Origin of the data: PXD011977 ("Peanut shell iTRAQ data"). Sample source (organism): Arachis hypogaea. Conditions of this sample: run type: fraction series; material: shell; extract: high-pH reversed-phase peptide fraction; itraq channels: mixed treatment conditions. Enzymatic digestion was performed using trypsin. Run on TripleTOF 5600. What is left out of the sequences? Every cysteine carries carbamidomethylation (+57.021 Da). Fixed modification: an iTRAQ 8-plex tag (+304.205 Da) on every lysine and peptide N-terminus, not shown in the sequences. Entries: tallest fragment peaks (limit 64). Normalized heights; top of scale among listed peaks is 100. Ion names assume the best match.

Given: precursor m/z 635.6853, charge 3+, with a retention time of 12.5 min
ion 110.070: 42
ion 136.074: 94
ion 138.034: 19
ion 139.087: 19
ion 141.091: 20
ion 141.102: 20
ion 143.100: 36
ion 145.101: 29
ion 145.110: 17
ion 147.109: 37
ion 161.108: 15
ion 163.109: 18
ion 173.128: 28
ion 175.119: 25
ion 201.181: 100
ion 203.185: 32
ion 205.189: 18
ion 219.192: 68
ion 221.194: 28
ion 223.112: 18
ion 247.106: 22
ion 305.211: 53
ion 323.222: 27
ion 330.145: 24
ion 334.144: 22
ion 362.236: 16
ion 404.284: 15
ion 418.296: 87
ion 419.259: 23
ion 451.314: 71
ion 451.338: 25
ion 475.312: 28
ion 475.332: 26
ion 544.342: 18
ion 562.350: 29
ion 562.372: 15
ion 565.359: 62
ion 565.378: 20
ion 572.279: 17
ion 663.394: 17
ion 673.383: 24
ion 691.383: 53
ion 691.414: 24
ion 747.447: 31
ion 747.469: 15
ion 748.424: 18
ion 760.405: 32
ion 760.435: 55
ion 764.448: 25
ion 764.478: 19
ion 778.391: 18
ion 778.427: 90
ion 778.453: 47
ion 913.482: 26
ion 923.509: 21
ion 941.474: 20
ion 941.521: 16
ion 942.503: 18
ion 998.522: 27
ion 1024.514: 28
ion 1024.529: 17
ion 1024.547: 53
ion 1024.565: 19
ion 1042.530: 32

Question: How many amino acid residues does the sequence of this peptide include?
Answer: 12 residues.

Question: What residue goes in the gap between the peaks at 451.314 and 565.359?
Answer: Spacing 114.045 -> asparagine (N), residue mass 114.043.

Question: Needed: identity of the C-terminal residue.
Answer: Lysine, symbol K.

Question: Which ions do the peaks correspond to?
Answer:
immonium Y 136.074
whole tag 305.211
b1 418.296
y1 451.314
b2 475.312
b3-H2O 544.342
b3 562.350
y2 565.359
a4 663.394
b4-H2O 673.383
b4 691.383
b5-H2O 760.405
y4 764.448
b5 778.427
a6 913.482
b6 941.474
b7-H2O 1024.529
b7 1042.530

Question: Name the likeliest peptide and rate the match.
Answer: LGSESYTVQANK
Confidence: firm, 99%

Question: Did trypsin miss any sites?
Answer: Zero missed sites.

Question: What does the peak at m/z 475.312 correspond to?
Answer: m/z 475.312 is due to b2, that is, the first 2 residues (LG), charge 1+.